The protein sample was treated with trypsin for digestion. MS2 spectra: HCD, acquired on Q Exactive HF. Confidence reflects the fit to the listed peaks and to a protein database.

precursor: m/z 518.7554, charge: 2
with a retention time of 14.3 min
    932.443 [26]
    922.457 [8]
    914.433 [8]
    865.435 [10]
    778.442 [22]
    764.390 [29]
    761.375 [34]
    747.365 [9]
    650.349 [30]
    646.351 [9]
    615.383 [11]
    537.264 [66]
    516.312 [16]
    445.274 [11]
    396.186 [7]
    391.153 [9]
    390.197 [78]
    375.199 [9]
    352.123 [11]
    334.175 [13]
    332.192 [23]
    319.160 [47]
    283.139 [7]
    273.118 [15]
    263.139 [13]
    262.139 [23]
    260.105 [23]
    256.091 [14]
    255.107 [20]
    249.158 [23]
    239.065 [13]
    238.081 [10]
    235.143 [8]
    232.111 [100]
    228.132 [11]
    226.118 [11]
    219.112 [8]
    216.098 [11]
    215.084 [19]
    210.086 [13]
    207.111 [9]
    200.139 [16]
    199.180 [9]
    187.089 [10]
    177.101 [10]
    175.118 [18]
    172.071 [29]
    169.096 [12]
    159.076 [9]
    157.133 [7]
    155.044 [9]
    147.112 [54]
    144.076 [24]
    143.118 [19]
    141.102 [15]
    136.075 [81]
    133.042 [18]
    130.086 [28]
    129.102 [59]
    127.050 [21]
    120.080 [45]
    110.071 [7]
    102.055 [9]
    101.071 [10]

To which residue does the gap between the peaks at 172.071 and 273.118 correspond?
The step is 101.047; threonine (T) has residue mass 101.048 and matches it.

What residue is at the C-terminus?
The residue is lysine (K).

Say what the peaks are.
F immonium 120.080, y1-H2O 129.102, y1-NH3 130.086, a2 144.076, y1 147.112, b2-NH3 155.044, b2 172.071, b3-H2O 255.107, b3-NH3 256.091, y2 262.139, b3 273.118, y3 319.160, NLF internal 375.199, y4 390.197, y5 537.264, y6 650.349, y7-NH3 747.365, y7 764.390, y8 865.435, y9 922.457

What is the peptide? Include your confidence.
1. NGTNLFAGDK (99%)

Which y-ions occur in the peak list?
y1, y2, y3, y4, y5, y6, y7, y8 and y9.

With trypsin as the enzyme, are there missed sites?
The peptide contains none.

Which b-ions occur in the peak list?
b2 and b3.